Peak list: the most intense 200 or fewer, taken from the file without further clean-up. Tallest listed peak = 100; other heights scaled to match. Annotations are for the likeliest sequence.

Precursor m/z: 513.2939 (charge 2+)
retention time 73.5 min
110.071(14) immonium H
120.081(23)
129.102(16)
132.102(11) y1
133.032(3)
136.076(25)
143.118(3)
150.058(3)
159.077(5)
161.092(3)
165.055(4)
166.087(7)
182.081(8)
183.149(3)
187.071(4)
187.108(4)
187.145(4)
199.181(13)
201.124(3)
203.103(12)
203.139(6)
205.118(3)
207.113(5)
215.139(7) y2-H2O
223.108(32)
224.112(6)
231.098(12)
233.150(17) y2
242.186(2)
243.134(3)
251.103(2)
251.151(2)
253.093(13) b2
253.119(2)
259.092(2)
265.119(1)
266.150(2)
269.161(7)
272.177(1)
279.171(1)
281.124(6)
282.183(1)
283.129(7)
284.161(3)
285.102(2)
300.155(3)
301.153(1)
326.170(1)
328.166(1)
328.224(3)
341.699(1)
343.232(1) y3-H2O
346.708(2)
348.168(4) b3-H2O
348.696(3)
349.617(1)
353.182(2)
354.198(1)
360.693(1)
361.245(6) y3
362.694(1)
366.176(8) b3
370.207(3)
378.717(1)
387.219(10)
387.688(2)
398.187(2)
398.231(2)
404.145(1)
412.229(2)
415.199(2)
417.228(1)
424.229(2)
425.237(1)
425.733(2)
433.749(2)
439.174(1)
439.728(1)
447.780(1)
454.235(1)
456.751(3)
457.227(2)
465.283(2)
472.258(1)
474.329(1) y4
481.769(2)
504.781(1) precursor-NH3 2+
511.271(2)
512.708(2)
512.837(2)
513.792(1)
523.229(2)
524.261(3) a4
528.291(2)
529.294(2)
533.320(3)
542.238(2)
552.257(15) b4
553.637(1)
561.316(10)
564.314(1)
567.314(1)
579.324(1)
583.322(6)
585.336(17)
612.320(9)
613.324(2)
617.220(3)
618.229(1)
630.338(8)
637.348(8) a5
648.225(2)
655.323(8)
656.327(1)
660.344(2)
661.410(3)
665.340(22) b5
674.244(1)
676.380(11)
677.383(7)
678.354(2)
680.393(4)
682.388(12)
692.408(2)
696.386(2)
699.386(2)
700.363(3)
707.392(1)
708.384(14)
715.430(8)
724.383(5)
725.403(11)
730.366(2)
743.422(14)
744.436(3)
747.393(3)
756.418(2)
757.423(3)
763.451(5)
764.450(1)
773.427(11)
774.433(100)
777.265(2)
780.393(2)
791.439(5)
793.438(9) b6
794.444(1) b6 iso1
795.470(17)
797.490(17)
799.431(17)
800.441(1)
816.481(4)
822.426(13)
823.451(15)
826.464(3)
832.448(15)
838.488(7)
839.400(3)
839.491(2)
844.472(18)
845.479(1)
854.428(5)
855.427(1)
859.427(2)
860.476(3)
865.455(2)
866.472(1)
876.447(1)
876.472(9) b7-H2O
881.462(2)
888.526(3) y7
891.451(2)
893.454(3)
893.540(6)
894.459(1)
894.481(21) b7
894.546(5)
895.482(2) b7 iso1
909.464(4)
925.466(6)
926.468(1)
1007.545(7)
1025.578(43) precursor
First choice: HDIWIKTL (confidence 0.99)
Modified residues: none
Precursor error: +2.6 ppm
Explained intensity: 21%
Bonds covered: 7 of 7
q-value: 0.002
Protein's organism: Homo sapiens
Measured neutral mass: 1024.573 Da
Residues whose order the peaks leave open: none

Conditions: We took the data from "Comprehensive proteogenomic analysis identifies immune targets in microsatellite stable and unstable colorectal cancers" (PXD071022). Sample organism: Homo sapiens. The sample: material: primary tumor tissue (large intestine); clinical group: colorectal adenocarcinoma; extract: HLA class I peptides (W6/32 immunoprecipitation). The peptides were analyzed without enzymatic digestion. The data come from Orbitrap Ascend.